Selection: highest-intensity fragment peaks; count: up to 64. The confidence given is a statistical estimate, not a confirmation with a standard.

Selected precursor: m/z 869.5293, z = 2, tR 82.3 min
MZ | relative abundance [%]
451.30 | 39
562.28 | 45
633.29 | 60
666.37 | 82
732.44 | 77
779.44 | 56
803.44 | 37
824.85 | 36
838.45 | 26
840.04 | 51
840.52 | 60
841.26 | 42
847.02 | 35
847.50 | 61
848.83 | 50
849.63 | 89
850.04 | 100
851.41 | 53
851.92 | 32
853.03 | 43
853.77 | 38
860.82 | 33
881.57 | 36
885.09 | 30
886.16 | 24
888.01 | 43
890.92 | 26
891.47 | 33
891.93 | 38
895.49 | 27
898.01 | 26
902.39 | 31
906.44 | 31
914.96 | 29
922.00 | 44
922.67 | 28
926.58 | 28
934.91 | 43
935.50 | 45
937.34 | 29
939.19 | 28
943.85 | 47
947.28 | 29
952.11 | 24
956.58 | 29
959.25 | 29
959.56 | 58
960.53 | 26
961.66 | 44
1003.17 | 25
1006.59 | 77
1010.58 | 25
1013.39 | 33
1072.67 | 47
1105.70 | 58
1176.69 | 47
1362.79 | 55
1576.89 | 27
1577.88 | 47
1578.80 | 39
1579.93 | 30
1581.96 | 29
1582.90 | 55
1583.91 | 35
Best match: [+304.2071]-AWAVARLSQK[+304.2071]
Confidence: high, 90%
Mods: a TMTpro tag on the N-terminus and a TMTpro tag on K10; Elemental formula: C67[13C]14H134N18[15N]4O19; Explained intensity: 32%; Observed mass: 1737.044 Da; Residues whose order the peaks leave open: S8-Q9
Explained peaks: 451.30: y1 +K[+304.2071], 666.37: y3 +SQ, 779.44: y4 +L, 935.50: y5 +R, 1006.59: y6 +A, 1105.70: y7 +V, 1176.69: y8 +A, 1362.79: y9 +W, 562.28: b2 +[+304.2071]-AW, 633.29: b3 +A, 732.44: b4 +V, 803.44: b5 +A, 959.56: b6 +R, 1072.67: b7 +L, 860.82: p-H2O^2+, 960.53: b6 13C

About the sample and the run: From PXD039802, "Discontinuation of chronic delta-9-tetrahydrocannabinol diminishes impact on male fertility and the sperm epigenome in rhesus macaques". The material is from Macaca mulatta. Sample details: run type: fraction series; material: seminal fluid; mixed conditions: pre-THC, moderate THC, heavy THC and post-discontinuation samples plus pooled reference. Protein digestion was performed with trypsin. Note that the instrument was Orbitrap Fusion. Expect fragment mass errors of up to 0.5 m/z.